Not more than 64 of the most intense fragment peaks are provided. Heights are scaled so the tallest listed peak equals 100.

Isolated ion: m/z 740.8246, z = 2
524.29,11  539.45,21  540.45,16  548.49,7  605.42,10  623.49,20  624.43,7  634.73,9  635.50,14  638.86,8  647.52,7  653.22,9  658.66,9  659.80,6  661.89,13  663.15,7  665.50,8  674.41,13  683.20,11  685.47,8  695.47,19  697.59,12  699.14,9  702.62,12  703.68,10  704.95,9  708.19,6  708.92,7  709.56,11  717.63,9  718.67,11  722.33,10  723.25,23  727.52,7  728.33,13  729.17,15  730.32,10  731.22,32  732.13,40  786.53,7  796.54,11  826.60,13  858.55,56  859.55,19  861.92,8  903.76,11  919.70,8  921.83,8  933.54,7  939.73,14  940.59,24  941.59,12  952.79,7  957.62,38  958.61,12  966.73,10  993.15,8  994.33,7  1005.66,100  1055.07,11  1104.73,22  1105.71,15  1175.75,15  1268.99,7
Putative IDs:
  TGFAFVYM(ox)EDER (confidence 99%)
Monoisotopic mass: 1479.6340 Da | Error: +0.4 ppm | Intensity explained: 37% | Bond coverage: 6 of 11 | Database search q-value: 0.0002 | Precursor neutral mass: 1479.635 Da
Labelled peaks: {"858.55": "y_6", "732.13": "prec-H2O(2+)", "957.62": "y_7", "940.59": "y_7-NH3", "1104.73": "y_8", "623.49": "b_6", "695.47": "y_5", "859.55": "y_6+i", "1175.75": "y_9", "1105.71": "y_8+i", "958.61": "y_7+i", "941.59": "y_7-NH3+i", "524.29": "b_5", "605.42": "b_6-H2O", "624.43": "b_6+i", "786.53": "b_7", "933.54": "b_8", "548.49": "y_4"}

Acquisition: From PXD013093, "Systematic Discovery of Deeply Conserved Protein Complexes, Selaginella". Sample from Selaginella moellendorffii. The sample: run type: fraction series; material: green tissue; extract: native protein extract, size exclusion chromatography; fraction: SEC fraction 05. Cleaved with trypsin. Spectra were acquired on Orbitrap Fusion Lumos. Low-resolution MS/MS; allow 0.5 m/z on fragment masses.